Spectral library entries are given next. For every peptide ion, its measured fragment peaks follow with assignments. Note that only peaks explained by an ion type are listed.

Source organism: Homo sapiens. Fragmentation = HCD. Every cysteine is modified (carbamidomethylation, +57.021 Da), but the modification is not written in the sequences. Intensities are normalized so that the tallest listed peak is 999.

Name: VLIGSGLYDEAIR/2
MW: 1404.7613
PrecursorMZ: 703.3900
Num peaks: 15
136.076 317 imm. Y
171.113 73 int. IG
175.119 109 y1
185.127 107 int. AI
185.165 999 a2
199.180 286 int. LI-28
213.159 919 b2
227.174 68 int. LI
488.281 130 y4
603.304 92 y5
766.369 279 y6
936.477 135 y8
1023.495 99 y9
1080.539 731 y10
1193.611 368 y11
P(correct): 99%